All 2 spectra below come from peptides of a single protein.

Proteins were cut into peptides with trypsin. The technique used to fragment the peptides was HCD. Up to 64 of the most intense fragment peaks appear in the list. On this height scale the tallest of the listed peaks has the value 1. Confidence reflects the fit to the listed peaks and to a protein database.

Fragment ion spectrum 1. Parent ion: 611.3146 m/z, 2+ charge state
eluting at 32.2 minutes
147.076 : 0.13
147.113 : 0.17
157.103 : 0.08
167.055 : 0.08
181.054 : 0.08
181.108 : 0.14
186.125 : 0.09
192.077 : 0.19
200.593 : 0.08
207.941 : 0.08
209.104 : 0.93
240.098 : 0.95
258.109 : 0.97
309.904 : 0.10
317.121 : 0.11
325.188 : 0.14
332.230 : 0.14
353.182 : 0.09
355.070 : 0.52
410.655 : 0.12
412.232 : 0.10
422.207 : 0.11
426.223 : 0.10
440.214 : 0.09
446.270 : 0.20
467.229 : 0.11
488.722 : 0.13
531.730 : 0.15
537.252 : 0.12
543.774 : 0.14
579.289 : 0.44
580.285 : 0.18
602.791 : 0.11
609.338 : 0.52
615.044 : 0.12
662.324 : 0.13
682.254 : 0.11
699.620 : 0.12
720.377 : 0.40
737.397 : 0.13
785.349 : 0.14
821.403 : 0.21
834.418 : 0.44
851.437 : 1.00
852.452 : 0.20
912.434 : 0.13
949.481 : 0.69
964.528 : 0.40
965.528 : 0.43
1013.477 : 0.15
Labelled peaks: y1 = 147.113, b2-H2O = 240.098, b2 = 258.109, y2 = 332.230, b3-H2O = 353.182, y6^2 = 426.223, y3 = 446.270, b4-H2O = 467.229, y4 = 609.338, y5 = 737.397, y6-NH3 = 834.418, y6 = 851.437, y7 = 964.528, y7 M+1 = 965.528
Interpretation: EQINQYNK(cam)K, probability 0.85

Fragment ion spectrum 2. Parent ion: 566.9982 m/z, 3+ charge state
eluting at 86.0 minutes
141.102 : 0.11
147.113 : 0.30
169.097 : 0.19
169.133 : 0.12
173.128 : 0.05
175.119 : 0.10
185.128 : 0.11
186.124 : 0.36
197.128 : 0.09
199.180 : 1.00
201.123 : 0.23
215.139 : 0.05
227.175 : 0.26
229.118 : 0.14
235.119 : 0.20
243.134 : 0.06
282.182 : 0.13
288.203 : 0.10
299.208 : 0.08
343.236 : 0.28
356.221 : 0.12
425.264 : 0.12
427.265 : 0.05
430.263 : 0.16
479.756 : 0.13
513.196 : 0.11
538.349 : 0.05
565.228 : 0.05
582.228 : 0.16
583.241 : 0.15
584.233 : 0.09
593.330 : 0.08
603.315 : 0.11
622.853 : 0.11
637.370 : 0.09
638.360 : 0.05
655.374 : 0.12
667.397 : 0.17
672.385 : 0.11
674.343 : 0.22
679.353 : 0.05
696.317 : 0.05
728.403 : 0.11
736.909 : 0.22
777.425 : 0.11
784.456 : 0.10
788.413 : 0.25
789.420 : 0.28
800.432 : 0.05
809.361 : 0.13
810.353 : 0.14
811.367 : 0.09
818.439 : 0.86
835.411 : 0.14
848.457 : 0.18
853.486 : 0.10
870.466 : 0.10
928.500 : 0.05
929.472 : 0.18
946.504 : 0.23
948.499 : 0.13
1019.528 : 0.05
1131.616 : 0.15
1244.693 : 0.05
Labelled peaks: y1 = 147.113, PV-CO internal = 169.133, PV internal = 197.128, a2 = 199.180, EV-CO internal = 201.123, IE-CO internal = 215.139, b2 = 227.175, EV internal = 229.118, IE internal = 243.134, LK(cam) internal = 299.208, y3 = 343.236, b3 = 356.221, LK(cam)Q internal = 427.265, y4 = 430.263, y5 = 593.330, y10^2 = 622.853, y11^2 = 672.385, y12-NH3^2 = 728.403, y12^2 = 736.909, y13-H2O^2 = 784.456, y7-H2O = 800.432, y7 = 818.439, y8-H2O = 928.500, y8-NH3 = 929.472, y8 = 946.504, y9 = 1131.616, y10 = 1244.693
Interpretation: LIEVLK(cam)QPQYSPVK, probability 0.90

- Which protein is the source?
  ATP synthase subunit alpha (atpA, Q6MGM5, Bdellovibrio bacteriovorus).

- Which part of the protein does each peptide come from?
  EQINQYNKK (16-24), LIEVLKQPQYSPVK (418-431).

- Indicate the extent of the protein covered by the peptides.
  23 of its 507 residues (5%).